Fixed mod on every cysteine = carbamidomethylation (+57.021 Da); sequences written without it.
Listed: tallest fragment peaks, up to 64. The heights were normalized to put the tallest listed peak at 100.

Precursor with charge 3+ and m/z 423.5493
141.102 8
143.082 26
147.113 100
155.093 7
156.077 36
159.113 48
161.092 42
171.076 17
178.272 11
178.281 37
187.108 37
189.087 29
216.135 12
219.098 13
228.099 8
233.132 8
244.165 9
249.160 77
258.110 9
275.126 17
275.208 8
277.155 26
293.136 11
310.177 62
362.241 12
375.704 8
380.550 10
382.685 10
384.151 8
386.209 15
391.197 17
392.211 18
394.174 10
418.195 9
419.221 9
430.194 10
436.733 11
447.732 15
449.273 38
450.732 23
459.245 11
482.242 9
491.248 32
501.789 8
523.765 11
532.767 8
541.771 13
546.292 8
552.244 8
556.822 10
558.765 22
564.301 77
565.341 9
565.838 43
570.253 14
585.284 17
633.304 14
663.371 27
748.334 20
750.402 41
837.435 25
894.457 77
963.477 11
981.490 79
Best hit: VSTSGSSVDSSKK (99%)
Explained intensity: 55%
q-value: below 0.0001
Protein: Mediator of RNA polymerase II transcription subunit 1 (MED1, Q15648)
Species: Homo sapiens
Neutral mass: 1267.626 Da
Assignments:
| m/z | ion |
|---|---|
| 147.113 | y1+ |
| 159.113 | a2+ |
| 161.092 | internal ST-CO |
| 171.076 | internal ST-H2O |
| 187.108 | b2+ |
| 189.087 | internal ST |
| 216.135 | y4-H2O++ |
| 275.208 | y2+ |
| 362.241 | y3+ |
| 375.704 | y7++ |
| 418.195 | internal DSSK |
| 419.221 | y8++ |
| 447.732 | y9++ |
| 449.273 | y4+ |
| 482.242 | y10-H2O++ |
| 491.248 | y10++ |
| 532.767 | y11-H2O++ |
| 541.771 | y11++ |
| 546.292 | y5-H2O+ |
| 564.301 | y5+ |
| 585.284 | y12++ |
| 663.371 | y6+ |
| 750.402 | y7+ |
| 837.435 | y8+ |
| 894.457 | y9+ |
| 963.477 | y10-H2O+ |
| 981.490 | y10+ |

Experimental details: Organisms in this study: Homo sapiens and Mus musculus. Conditions of this sample: genotype: JMJD5 catalytically dead mutant. Proteolysis was carried out with trypsin. Fragmentation: HCD; instrument: Orbitrap Fusion Lumos.